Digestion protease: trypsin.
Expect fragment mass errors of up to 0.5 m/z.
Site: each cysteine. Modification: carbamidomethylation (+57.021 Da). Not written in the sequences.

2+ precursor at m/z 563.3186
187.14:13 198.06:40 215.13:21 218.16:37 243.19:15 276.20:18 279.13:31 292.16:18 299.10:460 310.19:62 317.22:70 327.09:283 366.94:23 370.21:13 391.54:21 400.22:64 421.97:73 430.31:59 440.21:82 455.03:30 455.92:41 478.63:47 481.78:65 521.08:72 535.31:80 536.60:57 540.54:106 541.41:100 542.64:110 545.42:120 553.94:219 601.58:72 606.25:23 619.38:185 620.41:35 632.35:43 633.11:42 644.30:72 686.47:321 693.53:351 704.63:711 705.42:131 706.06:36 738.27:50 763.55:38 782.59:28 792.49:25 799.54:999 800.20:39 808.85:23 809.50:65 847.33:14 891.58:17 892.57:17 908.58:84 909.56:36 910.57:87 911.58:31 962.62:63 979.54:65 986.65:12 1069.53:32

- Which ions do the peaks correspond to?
  218.16 → y2 +AK
317.22 → y3 +V
430.31 → y4 +I
686.47 → y6 +QQ
799.54 → y7 +L
962.62 → y8 +Y
481.78 → y8++
327.09 → b2 +YY
440.21 → b3 +L
809.50 → b6 +QQI
908.58 → b7 +V
979.54 → b8 +A
782.59 → y7-NH3
792.49 → b6-NH3
299.10 → a2
909.56 → b7 isotope

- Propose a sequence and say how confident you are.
  YYLQQIVAK
Match confidence: near certain
Other contenders: nothing close

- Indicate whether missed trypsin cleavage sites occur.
  No site was missed.

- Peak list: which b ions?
  b2, b3, b6, b7 and b8.